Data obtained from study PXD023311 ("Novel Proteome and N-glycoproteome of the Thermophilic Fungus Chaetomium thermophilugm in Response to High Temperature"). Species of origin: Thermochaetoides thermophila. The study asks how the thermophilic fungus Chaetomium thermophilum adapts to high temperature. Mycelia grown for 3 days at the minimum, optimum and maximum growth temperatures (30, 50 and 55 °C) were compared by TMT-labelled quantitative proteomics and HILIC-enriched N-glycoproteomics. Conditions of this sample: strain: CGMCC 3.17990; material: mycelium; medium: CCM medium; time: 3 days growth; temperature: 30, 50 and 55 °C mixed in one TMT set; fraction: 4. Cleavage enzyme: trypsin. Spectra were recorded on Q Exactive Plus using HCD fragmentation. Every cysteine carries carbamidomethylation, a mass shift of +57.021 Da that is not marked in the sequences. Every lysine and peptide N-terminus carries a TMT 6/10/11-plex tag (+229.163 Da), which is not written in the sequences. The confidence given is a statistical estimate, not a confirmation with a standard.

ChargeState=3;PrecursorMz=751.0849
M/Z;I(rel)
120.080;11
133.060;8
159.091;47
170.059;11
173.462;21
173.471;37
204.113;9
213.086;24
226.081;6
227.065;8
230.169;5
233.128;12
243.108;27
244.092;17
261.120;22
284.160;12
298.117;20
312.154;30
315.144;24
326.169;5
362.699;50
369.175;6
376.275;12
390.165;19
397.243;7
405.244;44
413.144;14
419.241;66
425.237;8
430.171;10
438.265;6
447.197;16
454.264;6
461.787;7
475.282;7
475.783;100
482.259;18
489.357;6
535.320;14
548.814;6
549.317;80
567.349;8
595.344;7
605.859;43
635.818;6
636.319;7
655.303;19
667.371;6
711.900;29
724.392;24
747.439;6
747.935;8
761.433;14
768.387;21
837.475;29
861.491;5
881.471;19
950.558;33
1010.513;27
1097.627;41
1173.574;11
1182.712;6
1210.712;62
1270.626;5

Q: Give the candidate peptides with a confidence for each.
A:
#1 AHTGAGILFLPDVIGIWQN (confidence 0.99)

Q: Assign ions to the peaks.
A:
| m/z | ion |
|---|---|
| 133.06 | y1 +N |
| 261.12 | y2 +Q |
| 447.20 | y3 +W |
| 438.27 | b2 +AH |
| 667.37 | b5 +TGA |
| 724.39 | b6 +G |
| 362.70 | b6^2 |
| 837.48 | b7 +I |
| 419.24 | b7^2 |
| 950.56 | b8 +L |
| 475.78 | b8^2 |
| 1097.63 | b9 +F |
| 549.32 | b9^2 |
| 1210.71 | b10 +L |
| 605.86 | b10^2 |
| 711.90 | b12^2 +PD |
| 761.43 | b13^2 +V |
| 243.11 | y2-18 |
| 244.09 | y2-17 |
| 430.17 | y3-17 |
| 1182.71 | a10 |
| 213.09 | int PD |
| 312.15 | int PDV |
| 315.14 | int WQ |
| 326.17 | int LPD |
| 425.24 | int LPDV |
| 482.26 | int PDVIG |
| 595.34 | int PDVIGI |
| 120.08 | imm F |
| 159.09 | imm W |
| 230.17 | tag ion |